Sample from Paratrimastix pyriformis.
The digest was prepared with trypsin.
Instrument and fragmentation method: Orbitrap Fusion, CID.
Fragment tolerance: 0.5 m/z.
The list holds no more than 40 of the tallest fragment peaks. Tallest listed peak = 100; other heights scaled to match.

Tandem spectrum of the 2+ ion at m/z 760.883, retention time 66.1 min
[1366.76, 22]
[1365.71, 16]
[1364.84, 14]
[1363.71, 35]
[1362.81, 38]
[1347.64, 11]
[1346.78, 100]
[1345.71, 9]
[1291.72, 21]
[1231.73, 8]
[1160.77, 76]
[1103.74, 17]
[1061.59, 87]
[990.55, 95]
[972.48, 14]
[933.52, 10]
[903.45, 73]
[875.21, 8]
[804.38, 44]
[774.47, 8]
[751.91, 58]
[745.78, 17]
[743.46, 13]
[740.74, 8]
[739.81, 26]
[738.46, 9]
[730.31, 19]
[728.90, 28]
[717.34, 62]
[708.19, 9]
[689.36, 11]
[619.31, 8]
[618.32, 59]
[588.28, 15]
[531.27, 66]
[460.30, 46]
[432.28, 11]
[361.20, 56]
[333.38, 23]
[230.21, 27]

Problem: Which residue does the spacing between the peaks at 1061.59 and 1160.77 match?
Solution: Delta = 99.18; match: valine (V) (residue mass 99.07).

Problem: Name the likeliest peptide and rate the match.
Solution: (+229.16)-MVAGEGESLQDR (confidence 99%)

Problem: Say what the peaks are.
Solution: 618.32: y5; 804.38: y7; 933.52: y8; 990.55: y9; 1061.59: y10; 1160.77: y11; 361.20: b1; 460.30: b2; 588.28: b4; 717.34: b5; 774.47: b6; 903.45: b7; 1103.74: b9; 1231.73: b10; 1346.78: b11; 730.31: y6-NH3; 333.38: a1; 432.28: a2; 689.36: a5; 531.27: y4 or b3; 972.48: b8-H2O or y9-H2O; 751.91: prec-H2O++; 619.31: y5 isotope; 1347.64: b11 isotope

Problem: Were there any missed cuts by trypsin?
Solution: Missed cleavages: none.

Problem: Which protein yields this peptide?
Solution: Uncharacterized protein (PAPYR_5575, A0ABQ8UHA3), residues 704 to 715.

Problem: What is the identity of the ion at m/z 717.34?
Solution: m/z: 717.34 | Ion: b5 | Description: the first 5 residues (MVAGE), charge 1+